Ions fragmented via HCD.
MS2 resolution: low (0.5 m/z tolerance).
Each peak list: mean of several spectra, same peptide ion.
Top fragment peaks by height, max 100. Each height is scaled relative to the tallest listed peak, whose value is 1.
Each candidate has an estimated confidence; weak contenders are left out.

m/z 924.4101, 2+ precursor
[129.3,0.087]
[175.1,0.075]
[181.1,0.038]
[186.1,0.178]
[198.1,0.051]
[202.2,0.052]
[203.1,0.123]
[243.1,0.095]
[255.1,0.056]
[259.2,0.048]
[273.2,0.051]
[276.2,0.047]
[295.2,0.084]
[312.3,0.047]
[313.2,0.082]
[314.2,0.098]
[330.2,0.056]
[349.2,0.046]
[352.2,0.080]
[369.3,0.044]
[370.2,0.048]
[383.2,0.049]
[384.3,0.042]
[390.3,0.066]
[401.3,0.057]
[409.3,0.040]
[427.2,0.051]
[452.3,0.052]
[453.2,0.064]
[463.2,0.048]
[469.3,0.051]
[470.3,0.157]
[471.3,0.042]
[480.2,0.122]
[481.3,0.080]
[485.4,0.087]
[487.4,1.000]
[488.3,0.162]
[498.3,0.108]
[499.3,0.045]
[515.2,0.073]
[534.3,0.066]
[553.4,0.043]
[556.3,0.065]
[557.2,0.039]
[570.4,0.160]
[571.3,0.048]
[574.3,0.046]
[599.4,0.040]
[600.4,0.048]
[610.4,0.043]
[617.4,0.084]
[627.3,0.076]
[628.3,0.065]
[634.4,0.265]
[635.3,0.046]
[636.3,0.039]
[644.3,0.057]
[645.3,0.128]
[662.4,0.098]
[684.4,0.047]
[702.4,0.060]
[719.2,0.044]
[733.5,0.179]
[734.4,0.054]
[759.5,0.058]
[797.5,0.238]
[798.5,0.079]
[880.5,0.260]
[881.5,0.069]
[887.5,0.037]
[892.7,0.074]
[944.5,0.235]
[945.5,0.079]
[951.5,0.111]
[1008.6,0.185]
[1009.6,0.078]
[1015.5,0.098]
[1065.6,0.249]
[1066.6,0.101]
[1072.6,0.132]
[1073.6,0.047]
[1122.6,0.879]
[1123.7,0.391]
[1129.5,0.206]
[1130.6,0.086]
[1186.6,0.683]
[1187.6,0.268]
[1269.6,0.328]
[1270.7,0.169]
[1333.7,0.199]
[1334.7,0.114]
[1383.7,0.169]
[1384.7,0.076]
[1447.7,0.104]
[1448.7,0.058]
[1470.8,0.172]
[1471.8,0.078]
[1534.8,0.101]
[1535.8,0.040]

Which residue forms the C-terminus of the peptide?
Residue: arginine (R).

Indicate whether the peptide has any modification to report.
Yes, namely oxidation on M14.

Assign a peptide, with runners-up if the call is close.
1) AGGQSNFGGGAFYM(ox)PNTR (very strong, 99%)

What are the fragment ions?
175.1 [y1+]; 276.2 [y2+]; 390.3 [y3+]; 487.4 [y4+]; 634.4 [y5+]; 797.5 [y6+]; 944.5 [y7+]; 1015.5 [y8+]; 1072.6 [y9+]; 1129.5 [y10+]; 1186.6 [y11+]; 1333.7 [y12+]; 1447.7 [y13+]; 1534.8 [y14+]; 129.3 [b2+]; 186.1 [b3+]; 314.2 [b4+]; 401.3 [b5+]; 515.2 [b6+]; 662.4 [b7+]; 259.2 [y2-NH3+]; 469.3 [y4-H2O+]; 470.3 [y4-NH3+]; 617.4 [y5-NH3+]; 383.2 [b5-H2O+]; 498.3 [b6-NH3+]; 644.3 [b7-H2O+]; 645.3 [b7-NH3+]; 702.4 [b8-NH3+]; 887.5 [b11-NH3+]; 471.3 [y4-NH3+ isotope]; 488.3 [y4+ isotope]; 499.3 [b6-NH3+ isotope]; 635.3 [y5+ isotope]; 798.5 [y6+ isotope]; 945.5 [y7+ isotope]; 1073.6 [y9+ isotope]; 1130.6 [y10+ isotope]; 1187.6 [y11+ isotope]; 1334.7 [y12+ isotope]; 1448.7 [y13+ isotope]; 1535.8 [y14+ isotope]

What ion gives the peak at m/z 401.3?
Identity of m/z 401.3: b5+ - the first 5 residues (AGGQS), charge 1+.

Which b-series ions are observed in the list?
b2, b3, b4, b5, b6 and b7.

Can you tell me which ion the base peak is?
The identity of the m/z 487.4 peak is y4+: the last 4 residues (PNTR), charge 1+.

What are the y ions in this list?
y1, y2, y3, y4, y5, y6, y7, y8, y9, y10, y11, y12, y13 and y14.